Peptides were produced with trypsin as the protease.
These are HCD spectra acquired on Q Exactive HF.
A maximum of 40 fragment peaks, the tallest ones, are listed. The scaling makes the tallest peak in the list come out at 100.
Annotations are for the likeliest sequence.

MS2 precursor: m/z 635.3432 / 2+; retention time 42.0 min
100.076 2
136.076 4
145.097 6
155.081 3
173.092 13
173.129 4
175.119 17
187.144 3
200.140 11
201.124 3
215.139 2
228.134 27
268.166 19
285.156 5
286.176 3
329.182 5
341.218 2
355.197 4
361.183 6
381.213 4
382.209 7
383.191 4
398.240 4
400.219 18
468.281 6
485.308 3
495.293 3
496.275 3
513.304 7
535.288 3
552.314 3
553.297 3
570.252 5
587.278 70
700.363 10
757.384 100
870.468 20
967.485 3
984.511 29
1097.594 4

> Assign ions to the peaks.
175.119	y1 +R
361.183	y3 +AD
587.278	y5 +PE
700.363	y6 +I
757.384	y7 +G
870.468	y8 +I
984.511	y9 +N
1097.594	y10 +I
173.092	b2 +AT
286.176	b3 +I
400.219	b4 +N
513.304	b5 +I
570.252	y5-NH3
967.485	y9-NH3
155.081	b2-H2O
268.166	b3-H2O
382.209	b4-H2O
383.191	b4-NH3
495.293	b5-H2O
496.275	b5-NH3
552.314	b6-H2O
553.297	b6-NH3
145.097	a2
485.308	a5
187.144	internal TI-CO
200.140	internal IN-CO
215.139	internal TI
228.134	internal IN
285.156	internal NIG
329.182	internal TIN
341.218	internal INI
398.240	internal INIG

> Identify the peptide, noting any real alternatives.
ATINIGIPEADR (firm)